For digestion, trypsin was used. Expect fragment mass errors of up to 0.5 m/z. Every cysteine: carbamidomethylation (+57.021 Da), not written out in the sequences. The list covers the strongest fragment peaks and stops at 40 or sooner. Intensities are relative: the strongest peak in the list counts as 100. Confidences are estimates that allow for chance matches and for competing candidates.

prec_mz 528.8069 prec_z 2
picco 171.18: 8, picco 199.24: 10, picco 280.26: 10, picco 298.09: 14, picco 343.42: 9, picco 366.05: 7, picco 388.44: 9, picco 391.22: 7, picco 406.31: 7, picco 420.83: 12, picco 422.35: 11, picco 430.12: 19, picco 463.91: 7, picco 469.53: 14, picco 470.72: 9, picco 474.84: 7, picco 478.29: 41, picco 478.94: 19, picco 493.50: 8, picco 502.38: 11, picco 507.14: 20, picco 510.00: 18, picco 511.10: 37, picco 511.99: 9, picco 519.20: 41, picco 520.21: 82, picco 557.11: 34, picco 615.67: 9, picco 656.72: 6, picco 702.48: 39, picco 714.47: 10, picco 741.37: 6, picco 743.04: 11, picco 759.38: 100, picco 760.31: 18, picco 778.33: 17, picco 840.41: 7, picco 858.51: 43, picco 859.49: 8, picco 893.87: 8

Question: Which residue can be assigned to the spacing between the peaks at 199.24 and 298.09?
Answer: A gap of 98.85 fits valine (V), residue mass 99.07.

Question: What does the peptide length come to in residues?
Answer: A total of 11 residues.

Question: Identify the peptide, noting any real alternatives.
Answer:
* TPVGSLNGALK, probability 99%

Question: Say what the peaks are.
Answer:
| m/z | ion |
|---|---|
| 388.44 | y4+ |
| 502.38 | y5+ |
| 702.48 | y7+ |
| 759.38 | y8+ |
| 858.51 | y9+ |
| 430.12 | y9++ |
| 478.29 | y10++ |
| 199.24 | b2+ |
| 298.09 | b3+ |
| 741.37 | y8-H2O+ |
| 840.41 | y9-H2O+ |
| 469.53 | y10-H2O++ |
| 280.26 | b3-H2O+ |
| 171.18 | a2+ |
| 520.21 | precursor-H2O++ |
| 760.31 | y8+ isotope |
| 859.49 | y9+ isotope |

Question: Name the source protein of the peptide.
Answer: acetyl-CoA C-acetyltransferase (M408DRAFT_61547, A0A0C2X625), residues 18 to 28.